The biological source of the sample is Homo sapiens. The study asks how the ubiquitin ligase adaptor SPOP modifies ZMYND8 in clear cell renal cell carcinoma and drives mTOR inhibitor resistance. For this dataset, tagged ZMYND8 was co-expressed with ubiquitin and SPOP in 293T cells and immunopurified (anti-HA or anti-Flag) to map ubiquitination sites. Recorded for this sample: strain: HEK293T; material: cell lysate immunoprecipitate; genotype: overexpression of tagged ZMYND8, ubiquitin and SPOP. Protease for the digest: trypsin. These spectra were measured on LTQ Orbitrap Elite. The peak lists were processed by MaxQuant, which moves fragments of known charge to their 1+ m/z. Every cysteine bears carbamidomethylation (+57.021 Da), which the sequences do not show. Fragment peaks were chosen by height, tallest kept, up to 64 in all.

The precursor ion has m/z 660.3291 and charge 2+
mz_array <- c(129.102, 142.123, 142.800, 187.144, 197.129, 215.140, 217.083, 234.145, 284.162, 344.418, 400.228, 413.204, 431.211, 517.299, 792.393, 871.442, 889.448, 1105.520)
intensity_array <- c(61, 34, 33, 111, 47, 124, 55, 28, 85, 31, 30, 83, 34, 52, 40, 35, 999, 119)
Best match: LTSEPMGSPVSSK
Assignment confidence: strong
Not ruled out: nothing close
Formula: C55H94N14O21S
Calculated mass: 1318.6439 Da
Explained intensity: 94%
Source protein: Ataxin-2-like protein (ATXN2L, Q8WWM7)
Termini: one end was not made by the enzyme
Peak labels:
y9: 889.448
b2: 215.140
y11: 1105.520
a2: 187.144
b3-H2O: 284.162
b4-H2O: 413.204
y1-H2O: 129.102
internal SE: 217.083
y5: 517.299
b2-H2O: 197.129
y8: 792.393
y9-H2O: 871.442
b4: 431.211
y2: 234.145